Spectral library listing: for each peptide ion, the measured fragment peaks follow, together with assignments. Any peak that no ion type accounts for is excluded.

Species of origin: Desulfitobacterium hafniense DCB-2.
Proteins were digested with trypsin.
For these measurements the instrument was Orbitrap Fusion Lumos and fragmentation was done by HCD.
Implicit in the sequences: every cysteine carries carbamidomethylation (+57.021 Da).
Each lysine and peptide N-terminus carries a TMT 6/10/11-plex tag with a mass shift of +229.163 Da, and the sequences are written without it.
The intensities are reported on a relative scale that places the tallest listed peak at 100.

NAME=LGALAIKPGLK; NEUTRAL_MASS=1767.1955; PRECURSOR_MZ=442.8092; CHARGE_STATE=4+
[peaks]
> 230.172 100 whole tag
> 471.317 74 b3+
> 643.440 61 y4+
> 584.402 54 b4+
> 655.440 42 b5+
> 546.386 37 y3+
> 400.279 34 b2+
> 376.279 23 y1+
> 500.854 20 y5++
> 542.391 13 internal AIK
> 489.364 13 y2+
> 563.397 12 b7++
> 343.257 11 b1+
> 322.223 11 y4++
> 556.407 10 a4+
> 157.135 7 internal AL-CO
> 155.083 7 internal PG
> 592.916 6 y7++
> 557.399 6 y6++
> 315.262 6 a1+
> 471.354 6 y2-H2O+
> 627.445 4 a5+
> 768.526 3 b6+
> 372.284 2 a2+
> 185.130 2 internal AL
END
Certainty: confident, 99%